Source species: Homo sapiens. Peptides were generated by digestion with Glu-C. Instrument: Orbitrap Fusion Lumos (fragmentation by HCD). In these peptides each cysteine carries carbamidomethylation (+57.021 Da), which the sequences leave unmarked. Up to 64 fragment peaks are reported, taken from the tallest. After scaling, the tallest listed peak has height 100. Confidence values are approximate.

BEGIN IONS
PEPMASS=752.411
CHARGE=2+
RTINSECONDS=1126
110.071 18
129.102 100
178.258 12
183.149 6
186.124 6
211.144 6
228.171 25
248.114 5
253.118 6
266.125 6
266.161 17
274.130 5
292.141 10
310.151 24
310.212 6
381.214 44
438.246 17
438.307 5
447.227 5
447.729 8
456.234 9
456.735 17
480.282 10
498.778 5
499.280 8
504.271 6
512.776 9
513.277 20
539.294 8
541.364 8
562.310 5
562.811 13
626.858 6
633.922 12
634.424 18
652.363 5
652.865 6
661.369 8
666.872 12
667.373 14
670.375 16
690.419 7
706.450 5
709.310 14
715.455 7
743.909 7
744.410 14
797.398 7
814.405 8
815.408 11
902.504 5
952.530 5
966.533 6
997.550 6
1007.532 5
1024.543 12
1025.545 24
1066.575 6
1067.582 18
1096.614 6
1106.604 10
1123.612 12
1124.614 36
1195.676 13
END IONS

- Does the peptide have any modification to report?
  No, there is none to report.

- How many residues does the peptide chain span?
  14 residues.

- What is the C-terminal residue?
  That is phenylalanine (F).

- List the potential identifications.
  * ATHKTSTSPIVKSF (99%)

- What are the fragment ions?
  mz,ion
253.118,y(2)
381.214,y(3)
480.282,y(4)
690.419,y(6)
1066.575,y(10)
310.151,b(3)
438.246,b(4)
539.294,b(5)
814.405,b(8)
456.234,b(9)(2+)
1024.543,b(10)
512.776,b(10)(2+)
1123.612,b(11)
562.310,b(11)(2+)
292.141,b(3)-18
447.227,b(9)-18(2+)
310.212,PIV internal
438.307,PIVK internal
110.071,imm H